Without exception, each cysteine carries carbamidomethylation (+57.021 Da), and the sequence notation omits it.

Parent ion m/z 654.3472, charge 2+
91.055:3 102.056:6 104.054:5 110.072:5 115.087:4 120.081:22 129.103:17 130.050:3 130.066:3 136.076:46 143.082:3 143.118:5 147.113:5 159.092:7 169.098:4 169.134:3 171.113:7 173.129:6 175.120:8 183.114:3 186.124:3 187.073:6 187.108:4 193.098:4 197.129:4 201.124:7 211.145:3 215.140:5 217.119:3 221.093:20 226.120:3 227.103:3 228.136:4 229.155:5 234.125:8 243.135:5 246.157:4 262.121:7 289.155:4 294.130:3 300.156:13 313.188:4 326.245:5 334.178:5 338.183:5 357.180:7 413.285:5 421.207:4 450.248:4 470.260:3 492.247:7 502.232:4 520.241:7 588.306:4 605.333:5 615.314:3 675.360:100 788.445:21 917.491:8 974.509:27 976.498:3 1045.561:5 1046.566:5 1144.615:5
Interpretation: YGLGEIPQGFAR
Est. probability: 99%
Formula: C60H90N16O17
Matched intensity: 69%
Cleavages seen: 9 of 11
Observed mass: 1306.680 Da
Termini: one end was not made by the enzyme
Order not shown by the fragments: P7-Q8, G9-F10
Assignments:
91.055 3 ?
102.056 6 imm. E
104.054 5 ?
110.072 5 ?
115.087 4 ?
120.081 22 imm. F
129.103 17 ?
130.050 3 ?
130.066 3 ?
136.076 46 imm. Y
143.082 3 ?
143.118 5 int. GL-CO
147.113 5 ?
159.092 7 ?
169.098 4 ?
169.134 3 ?
171.113 7 int. GL
173.129 6 ?
175.120 8 y1
183.114 3 ?
186.124 3 ?
187.073 6 int. GE
187.108 4 ?
193.098 4 a2
197.129 4 ?
201.124 7 ?
211.145 3 int. IP
215.140 5 int. EI-CO
217.119 3 ?
221.093 20 b2
226.120 3 int. PQ
227.103 3 ?
228.136 4 int. GLG
229.155 5 ?
234.125 8 ?
243.135 5 int. EI
246.157 4 y2
262.121 7 ?
289.155 4 ?
294.130 3 ?
300.156 13 int. LGE
313.188 4 ?
326.245 5 ?
334.178 5 b3
338.183 5 y6^2
357.180 7 int. GLGE
413.285 5 ?
421.207 4 ?
450.248 4 y4
470.260 3 ?
492.247 7 a5
502.232 4 b5-H2O
520.241 7 b5
588.306 4 ?
605.333 5 ?
615.314 3 b6-H2O
675.360 100 y6
788.445 21 y7
917.491 8 y8
974.509 27 y9
976.498 3 ?
1045.561 5 ?
1046.566 5 ?
1144.615 5 y11

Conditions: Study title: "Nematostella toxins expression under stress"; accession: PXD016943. The sample analysed here came from Nematostella vectensis. Sample conditions: material: whole polyps (3 females pooled); strain: North Carolina population; treatment: control (20 °C, normal conditions). Proteolytic enzyme: trypsin. Instrument: Q Exactive; fragmentation: HCD.